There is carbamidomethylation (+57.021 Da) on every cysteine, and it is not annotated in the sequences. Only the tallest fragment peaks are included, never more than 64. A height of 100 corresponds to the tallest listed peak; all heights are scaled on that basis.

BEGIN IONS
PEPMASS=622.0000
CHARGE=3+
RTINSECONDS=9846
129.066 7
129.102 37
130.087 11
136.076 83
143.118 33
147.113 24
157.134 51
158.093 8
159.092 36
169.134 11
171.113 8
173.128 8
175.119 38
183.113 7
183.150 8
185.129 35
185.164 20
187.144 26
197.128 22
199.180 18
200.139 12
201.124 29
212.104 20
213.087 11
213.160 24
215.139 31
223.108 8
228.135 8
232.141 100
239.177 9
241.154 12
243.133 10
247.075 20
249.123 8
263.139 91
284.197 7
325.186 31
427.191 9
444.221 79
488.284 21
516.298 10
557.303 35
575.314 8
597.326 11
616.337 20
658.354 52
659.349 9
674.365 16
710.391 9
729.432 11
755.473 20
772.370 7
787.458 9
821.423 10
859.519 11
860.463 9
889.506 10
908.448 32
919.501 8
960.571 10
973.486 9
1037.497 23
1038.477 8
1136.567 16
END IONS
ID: ALETTVLVESYTLPDGR
P(correct): 90%
Could also be: none in contention
Modifications: none | Monoisotopic mass: 1862.9626 Da | Precursor mass error: +8.4 ppm | Species: Homo sapiens
Fragment matches:
ion	m/z
imm Y	136.076
a2	157.134
y1-NH3	158.093
internal TV-CO	173.128
y1	175.119
internal TV-H2O	183.113
b2	185.129
internal VL-CO	185.164
internal TL-CO	187.144
internal TL-H2O	197.128
internal TV	201.124
internal PD	213.087
internal VL	213.160
internal TL	215.139
y2	232.141
internal LE	243.133
y4-NH3	427.191
y4	444.221
y5	557.303
b6-H2O	597.326
y6	658.354
y7	821.423
y8	908.448
y9	1037.497
y10	1136.567

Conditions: Sample source (organism): Homo sapiens. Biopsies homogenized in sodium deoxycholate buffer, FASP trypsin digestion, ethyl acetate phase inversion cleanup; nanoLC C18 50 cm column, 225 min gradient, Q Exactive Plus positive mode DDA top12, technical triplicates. Recorded for this sample: material: colon mucosa biopsy (sigmoid); clinical group: ulcerative colitis (non-inflamed tissue); method: nanoLC C18, Q Exactive Plus, positive DDA, label-free. How were the ions fragmented? By HCD.